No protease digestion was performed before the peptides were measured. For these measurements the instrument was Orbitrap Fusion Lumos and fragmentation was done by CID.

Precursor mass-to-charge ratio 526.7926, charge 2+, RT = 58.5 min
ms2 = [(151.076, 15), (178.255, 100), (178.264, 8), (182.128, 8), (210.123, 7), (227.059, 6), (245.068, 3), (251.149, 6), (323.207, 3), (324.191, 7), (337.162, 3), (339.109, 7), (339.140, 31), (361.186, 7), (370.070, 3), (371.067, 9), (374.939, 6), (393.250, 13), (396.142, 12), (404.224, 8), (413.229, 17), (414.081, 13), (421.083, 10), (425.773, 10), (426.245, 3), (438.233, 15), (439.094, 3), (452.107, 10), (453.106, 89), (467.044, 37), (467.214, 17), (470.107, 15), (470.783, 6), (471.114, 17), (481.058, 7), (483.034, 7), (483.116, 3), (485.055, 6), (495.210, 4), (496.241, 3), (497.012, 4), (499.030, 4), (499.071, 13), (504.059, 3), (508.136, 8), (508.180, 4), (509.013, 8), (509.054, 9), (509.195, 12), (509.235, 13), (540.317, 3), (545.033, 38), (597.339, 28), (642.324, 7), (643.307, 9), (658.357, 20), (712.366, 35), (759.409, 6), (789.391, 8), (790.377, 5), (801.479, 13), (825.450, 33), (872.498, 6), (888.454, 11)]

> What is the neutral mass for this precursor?
In daltons, 1051.571, from (m/z − 1.00728) × 2.

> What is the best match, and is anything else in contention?
1) QVIDGFFVK (very high)

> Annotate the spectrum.
y3 393.250
y4 540.317
y5 597.339
y6 712.366
y7 825.450
y7 2+ 413.229
y7-H2O 2+ 404.224
b2-H2O 210.123
b3-H2O 323.207
b3-NH3 324.191
b4-H2O 438.233
b5-NH3 496.241
b6-H2O 642.324
b6-NH3 643.307
b7-H2O 789.391
b7-NH3 790.377
b8-H2O 888.454

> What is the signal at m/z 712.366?
The signal at m/z 712.366 is annotated y6: the last 6 residues (DGFFVK), charge 1+.

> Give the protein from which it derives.
Structure-specific endonuclease subunit MUS81 (MUS81, Q96NY9), residues 392 to 400.

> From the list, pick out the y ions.
y3, y4, y5, y6 and y7.